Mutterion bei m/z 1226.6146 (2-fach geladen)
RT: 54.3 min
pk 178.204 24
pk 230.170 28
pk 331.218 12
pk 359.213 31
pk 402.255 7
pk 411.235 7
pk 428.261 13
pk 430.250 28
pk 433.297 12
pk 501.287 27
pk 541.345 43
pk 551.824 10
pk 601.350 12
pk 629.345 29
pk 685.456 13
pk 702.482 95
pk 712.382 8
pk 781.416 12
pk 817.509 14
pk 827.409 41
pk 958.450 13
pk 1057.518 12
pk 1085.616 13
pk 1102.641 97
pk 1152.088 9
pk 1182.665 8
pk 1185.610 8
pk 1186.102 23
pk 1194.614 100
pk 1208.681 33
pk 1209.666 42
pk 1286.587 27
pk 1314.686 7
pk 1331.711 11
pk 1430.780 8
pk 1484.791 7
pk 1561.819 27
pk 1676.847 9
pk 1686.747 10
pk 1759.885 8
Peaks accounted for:
* 433.297 = y2 +GK(+229.16)
* 702.482 = y4 +LR
* 817.509 = y5 +D
* 1102.641 = y8 +GVE
* 1331.711 = y10 +ND
* 1430.780 = y11 +V
* 1561.819 = y12 +M
* 781.416 = y12 2+
* 1676.847 = y13 +D
* 359.213 = b1 +(+229.16)-E
* 430.250 = b2 +A
* 501.287 = b3 +A
* 629.345 = b4 +Q
* 685.456 = y4-NH3
* 1085.616 = y8-NH3
* 1314.686 = y10-NH3
* 1759.885 = y14-CH4SO
* 712.382 = b5-CH4SO
* 827.409 = b6-CH4SO
* 958.450 = b7-CH4SO
* 1057.518 = b8-CH4SO
* 1286.587 = b10-CH4SO
* 1686.747 = b14-CH4SO
* 331.218 = a1
* 402.255 = a2
* 601.350 = a4
* 1194.614 = prec-CH4SO 2+
* 230.170 = whole tag
Rank 1: (+229.16)-EAAQM(+15.99)DMVNDGVEDLRGK(+229.16)
Confidence in the match: almost certain
Alternatives: none found
Modifications: a TMT 6/10/11-plex tag on the N-terminus, oxidation on M5 and a TMT 6/10/11-plex tag on K18
Mass error: +0.3 ppm
Explained intensity: 76%
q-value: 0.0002

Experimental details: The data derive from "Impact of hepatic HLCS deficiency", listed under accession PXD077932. The biological material was derived from Mus musculus. Sample details: run type: fraction series; material: liver; genotype: Hlcs floxed; time: 24 h fasted; tmt mix: eGFP-injected control and iCre-injected Hlcs liver knockout; fraction: 12. Peptides were produced with trypsin as the protease. Spectra from Orbitrap Fusion Lumos, fragmentation method HCD.